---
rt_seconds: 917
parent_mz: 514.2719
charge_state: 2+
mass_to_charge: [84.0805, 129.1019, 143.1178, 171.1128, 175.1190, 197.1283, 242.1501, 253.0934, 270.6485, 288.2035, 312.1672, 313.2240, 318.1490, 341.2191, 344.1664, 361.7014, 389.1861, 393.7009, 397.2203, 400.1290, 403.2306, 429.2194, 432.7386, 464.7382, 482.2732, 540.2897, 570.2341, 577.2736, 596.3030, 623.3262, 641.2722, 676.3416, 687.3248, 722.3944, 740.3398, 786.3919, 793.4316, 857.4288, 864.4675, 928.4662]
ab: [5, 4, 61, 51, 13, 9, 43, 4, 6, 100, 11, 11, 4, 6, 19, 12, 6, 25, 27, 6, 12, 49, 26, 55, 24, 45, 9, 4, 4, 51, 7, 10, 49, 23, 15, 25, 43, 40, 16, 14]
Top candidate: VAAVM[Oxidation]HDLR 99%
Modifications: oxidation on M5; Chemical formula: C43H74N14O13S; Monoisotopic mass: 1026.5280 Da; Error: +1.2 ppm; Bond coverage: 8 of 8; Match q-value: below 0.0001; Protein match: Major facilitator superfamily (MFS) profile domain-containing protein (KIW84_012097, A0A9D5BGL9); Precursor neutral mass: 1026.529 Da
Labelled peaks: 143.1178 (a2+), 171.1128 (b2+), 175.1190 (y1+), 242.1501 (b3+), 253.0934 (internal HD), 270.6485 (y4++), 288.2035 (y2+), 312.1672 (y5-CH4SO++), 313.2240 (a4+), 318.1490 (internal AVM[Oxidation]), 341.2191 (b4+), 344.1664 (y5++), 361.7014 (y6-CH4SO++), 389.1861 (internal AAVM[Oxidation]), 393.7009 (y6++), 397.2203 (y7-CH4SO++), 400.1290 (internal M[Oxidation]HD), 403.2306 (y3+), 429.2194 (y7++), 432.7386 (y8-CH4SO++), 464.7382 (y8++), 482.2732 (p-CH4SO++), 540.2897 (y4+), 623.3262 (y5-CH4SO+), 676.3416 (b7-CH4SO+), 687.3248 (y5+), 722.3944 (y6-CH4SO+), 740.3398 (b7+), 786.3919 (y6+), 793.4316 (y7-CH4SO+), 857.4288 (y7+), 864.4675 (y8-CH4SO+), 928.4662 (y8+)

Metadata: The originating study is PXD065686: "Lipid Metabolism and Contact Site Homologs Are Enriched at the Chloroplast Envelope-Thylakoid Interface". Sample source (organism): Lathyrus oleraceus. Proteolysis was carried out with trypsin. Instrument: Orbitrap Eclipse.